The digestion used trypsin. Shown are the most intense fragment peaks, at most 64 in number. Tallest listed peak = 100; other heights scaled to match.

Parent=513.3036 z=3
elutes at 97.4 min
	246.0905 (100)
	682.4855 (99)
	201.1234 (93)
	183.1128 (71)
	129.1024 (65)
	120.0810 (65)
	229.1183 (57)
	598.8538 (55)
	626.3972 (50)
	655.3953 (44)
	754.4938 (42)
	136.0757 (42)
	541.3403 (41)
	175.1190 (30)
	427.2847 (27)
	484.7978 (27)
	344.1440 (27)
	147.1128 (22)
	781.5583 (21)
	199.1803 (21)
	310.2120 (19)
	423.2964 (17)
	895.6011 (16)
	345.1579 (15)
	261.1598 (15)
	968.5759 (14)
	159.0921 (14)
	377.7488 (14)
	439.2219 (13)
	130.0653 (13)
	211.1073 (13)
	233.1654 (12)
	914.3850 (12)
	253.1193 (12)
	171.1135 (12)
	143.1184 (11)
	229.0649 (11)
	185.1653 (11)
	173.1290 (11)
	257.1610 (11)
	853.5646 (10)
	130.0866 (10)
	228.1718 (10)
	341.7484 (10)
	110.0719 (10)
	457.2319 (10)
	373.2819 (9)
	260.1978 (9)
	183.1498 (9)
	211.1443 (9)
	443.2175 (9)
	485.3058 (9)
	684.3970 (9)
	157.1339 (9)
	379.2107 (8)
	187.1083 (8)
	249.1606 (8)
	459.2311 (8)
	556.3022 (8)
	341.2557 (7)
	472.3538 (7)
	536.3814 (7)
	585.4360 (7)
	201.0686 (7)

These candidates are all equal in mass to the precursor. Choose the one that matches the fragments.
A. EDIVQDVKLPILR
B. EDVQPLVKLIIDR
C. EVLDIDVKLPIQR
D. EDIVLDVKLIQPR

Answer: C

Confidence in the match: near certain, 99%
Identified fragments:
m/z 175.1190: y1
m/z 257.1610: y4 2+
m/z 626.3972: y5
m/z 754.4938: y6
m/z 377.7488: y6 2+
m/z 853.5646: y7
m/z 427.2847: y7 2+
m/z 484.7978: y8 2+
m/z 541.3403: y9 2+
m/z 598.8538: y10 2+
m/z 655.3953: y11 2+
m/z 229.1183: b2
m/z 457.2319: b4
m/z 211.1073: b2-H2O
m/z 439.2219: b4-H2O
m/z 201.1234: a2
m/z 341.2557: int VKL
m/z 344.1440: int DID
Likely interfering peptide: MNVPLVILK (2+, m/z 513.82): y1 147.1128, b2 246.0905, y2 260.1978, b3 345.1579, y3 373.2819, y5 585.4360, y6 682.4855, y7 781.5583, y8 895.6011